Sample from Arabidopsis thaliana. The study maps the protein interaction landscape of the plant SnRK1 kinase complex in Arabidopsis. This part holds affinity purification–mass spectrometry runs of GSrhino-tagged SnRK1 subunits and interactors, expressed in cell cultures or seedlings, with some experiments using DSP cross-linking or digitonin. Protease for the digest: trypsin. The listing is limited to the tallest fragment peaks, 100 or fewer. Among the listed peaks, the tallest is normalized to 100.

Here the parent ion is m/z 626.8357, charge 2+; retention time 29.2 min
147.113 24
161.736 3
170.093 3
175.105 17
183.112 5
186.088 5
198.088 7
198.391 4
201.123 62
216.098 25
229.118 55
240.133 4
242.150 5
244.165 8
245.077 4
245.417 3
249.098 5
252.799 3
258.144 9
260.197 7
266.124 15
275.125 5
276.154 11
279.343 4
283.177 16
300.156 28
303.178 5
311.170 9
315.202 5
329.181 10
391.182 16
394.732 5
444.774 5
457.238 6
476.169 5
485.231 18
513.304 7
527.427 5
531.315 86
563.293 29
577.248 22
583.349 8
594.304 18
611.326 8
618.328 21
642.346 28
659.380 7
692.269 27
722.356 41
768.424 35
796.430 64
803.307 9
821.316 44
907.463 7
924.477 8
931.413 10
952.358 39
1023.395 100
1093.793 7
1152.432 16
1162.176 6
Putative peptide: GGTLQHQPSSLK, probability 0.99
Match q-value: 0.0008
Precursor neutral mass: 1251.657 Da
Order not fixed by the main ion series: G1-T3, P8-S10
Fragment assignments: 147.113 (y1+), 198.088 (b3-H2O+), 216.098 (b3+), 260.197 (y2+), 311.170 (b4-H2O+), 329.181 (b4+), 457.238 (b5+), 513.304 (y5-H2O+), 531.315 (y5+), 594.304 (b6+), 618.328 (prec-NH3++), 642.346 (y6-NH3+), 659.380 (y6+), 722.356 (b7+), 796.430 (y7+), 907.463 (y8-NH3+), 924.477 (y8+)